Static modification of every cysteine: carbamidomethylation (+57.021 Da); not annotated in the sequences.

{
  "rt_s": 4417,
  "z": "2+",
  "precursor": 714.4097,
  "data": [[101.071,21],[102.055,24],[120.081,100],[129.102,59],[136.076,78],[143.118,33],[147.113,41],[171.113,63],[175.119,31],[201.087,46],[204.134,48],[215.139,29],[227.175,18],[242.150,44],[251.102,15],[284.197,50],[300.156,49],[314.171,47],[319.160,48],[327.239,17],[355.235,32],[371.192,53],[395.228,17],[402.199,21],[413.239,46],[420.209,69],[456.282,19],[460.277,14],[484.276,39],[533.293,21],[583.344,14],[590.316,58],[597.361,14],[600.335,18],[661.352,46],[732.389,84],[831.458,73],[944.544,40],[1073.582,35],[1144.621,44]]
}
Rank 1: IGVAELIAAGLTN[+0.9840]GK
Estimated probability: 0.98
Modified residues: deamidation on N13
Intensity explained: 50%
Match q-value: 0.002
Precursor neutral mass: 1426.805 Da
Stretches of unproven order: I1-G2, V3-L6
Fragment matches: {"147.113": "y(1)", "204.134": "y(2)", "319.160": "y(3)", "420.209": "y(4)", "533.293": "y(5)", "590.316": "y(6)", "661.352": "y(7)", "732.389": "y(8)", "171.113": "b(2)", "583.344": "b(6)", "129.102": "y(1)-H2O", "402.199": "y(4)-H2O", "143.118": "a(2)", "242.150": "internal AGL", "300.156": "internal VAE", "314.171": "internal AEL", "413.239": "internal VAEL", "102.055": "Imm-E"}

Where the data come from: The proteins had been digested by trypsin. Run on Q Exactive HF.